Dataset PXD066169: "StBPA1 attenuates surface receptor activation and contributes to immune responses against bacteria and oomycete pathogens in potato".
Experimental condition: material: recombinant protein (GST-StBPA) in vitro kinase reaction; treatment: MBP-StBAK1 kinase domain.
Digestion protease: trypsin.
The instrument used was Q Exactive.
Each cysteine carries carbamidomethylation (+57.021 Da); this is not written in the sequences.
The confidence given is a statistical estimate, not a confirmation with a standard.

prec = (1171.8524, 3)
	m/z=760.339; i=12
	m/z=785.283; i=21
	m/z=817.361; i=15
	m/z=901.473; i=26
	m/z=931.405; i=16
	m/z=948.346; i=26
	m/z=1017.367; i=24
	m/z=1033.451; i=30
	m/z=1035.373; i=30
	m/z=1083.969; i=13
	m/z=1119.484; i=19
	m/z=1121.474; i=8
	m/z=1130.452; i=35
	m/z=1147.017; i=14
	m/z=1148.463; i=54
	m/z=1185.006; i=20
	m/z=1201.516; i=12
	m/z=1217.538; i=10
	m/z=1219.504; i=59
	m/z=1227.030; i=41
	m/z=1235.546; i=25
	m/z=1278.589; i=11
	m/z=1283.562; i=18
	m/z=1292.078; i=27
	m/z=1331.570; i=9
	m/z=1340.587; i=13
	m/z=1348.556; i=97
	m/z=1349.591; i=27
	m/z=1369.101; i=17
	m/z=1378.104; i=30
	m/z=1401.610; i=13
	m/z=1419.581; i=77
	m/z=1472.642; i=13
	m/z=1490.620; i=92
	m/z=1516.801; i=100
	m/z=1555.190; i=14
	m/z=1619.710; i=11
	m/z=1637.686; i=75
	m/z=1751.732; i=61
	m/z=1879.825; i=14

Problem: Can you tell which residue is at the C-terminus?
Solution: N, that is, asparagine.

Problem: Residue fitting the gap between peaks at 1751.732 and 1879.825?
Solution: Observed 128.093, residue mass 128.095, matched to lysine (K).

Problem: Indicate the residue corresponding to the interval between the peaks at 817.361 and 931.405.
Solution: The difference is 114.044, which corresponds to asparagine (N), residue mass 114.043.

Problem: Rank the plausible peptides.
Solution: HMNADTDYSIAEAAFNKGETAMTINGPWAWSN
Assignment confidence: 99%

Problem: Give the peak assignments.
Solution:
y6	760.34
b7	785.28
y7	817.36
y8	931.41
b8	948.35
b9-H2O	1017.37
b19^2+	1033.45
b9	1035.37
b20^2+	1083.97
b21^2+	1119.48
b10-H2O	1130.45
b10	1148.46
b22^2+	1185.01
b11	1219.50
b23-NH3^2+	1227.03
b23^2+	1235.55
b24-NH3^2+	1283.56
b24^2+	1292.08
b25-NH3^2+	1340.59
b12	1348.56
b26-NH3^2+	1369.10
b13	1419.58
b14	1490.62
b15	1637.69
b16	1751.73
b17	1879.83

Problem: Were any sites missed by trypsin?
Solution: The chain stayed uncut after K17, which makes 1.

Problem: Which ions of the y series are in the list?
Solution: y6, y7 and y8.